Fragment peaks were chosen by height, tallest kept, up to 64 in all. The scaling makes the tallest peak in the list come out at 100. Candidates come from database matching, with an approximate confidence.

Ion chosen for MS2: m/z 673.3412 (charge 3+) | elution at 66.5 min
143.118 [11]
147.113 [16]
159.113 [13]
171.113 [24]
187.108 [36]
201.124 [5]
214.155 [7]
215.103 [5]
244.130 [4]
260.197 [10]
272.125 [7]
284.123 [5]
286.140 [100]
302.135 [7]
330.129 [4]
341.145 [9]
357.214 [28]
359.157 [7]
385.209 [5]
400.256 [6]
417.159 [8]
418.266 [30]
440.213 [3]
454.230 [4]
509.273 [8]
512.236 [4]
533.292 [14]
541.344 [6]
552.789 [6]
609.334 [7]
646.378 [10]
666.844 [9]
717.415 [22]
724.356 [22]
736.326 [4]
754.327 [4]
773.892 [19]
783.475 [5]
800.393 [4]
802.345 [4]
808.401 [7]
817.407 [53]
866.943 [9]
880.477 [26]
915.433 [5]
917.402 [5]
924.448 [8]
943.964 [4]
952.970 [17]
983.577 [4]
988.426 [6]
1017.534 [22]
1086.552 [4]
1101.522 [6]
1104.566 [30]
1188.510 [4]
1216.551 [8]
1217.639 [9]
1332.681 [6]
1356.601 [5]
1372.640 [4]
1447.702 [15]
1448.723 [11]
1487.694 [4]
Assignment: LGDVSVDDLSHYAIDGTIK
Confidence: confident
Next best: none
Theoretical neutral mass: 2017.0004 Da | Observed mass: 2017.002 Da
Peak labels: 143.118: a2; 147.113: y1; 159.113: internal VS-CO; 171.113: b2; 187.108: internal VS; 201.124: y4-NH3^2; 215.103: internal DV; 260.197: y2; 272.125: internal GDV; 284.123: internal DVS-H2O; 286.140: b3; 302.135: internal DVS; 330.129: internal VDD; 357.214: a4; 359.157: internal GDVS; 385.209: b4; 400.256: y4-H2O; 417.159: internal SVDD; 418.266: y4; 454.230: b5-H2O; 509.273: y9^2; 533.292: y5; 552.789: y10^2; 609.334: y11^2; 646.378: y6; 666.844: y12^2; 717.415: y7; 724.356: y13^2; 773.892: y14^2; 808.401: y15-H2O^2; 817.407: y15^2; 866.943: y16^2; 880.477: y8; 924.448: y17^2; 943.964: y18-H2O^2; 952.970: y18^2; 1017.534: y9; 1086.552: y10-H2O; 1104.566: y10; 1332.681: y12; 1372.640: b13; 1447.702: y13

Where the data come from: The sample comes from Maribacter sp. MAR_2009_72. Sample conditions: strain: MAR_2009_72 (DSM 29384); material: cells; medium: HaHa_100V with 0.3 g/L casamino acids; treatment: galactose; dose: 2 g/L; time: harvest at OD600 0.25. Enzyme: trypsin. MS/MS on Q Exactive HF, fragmentation by HCD.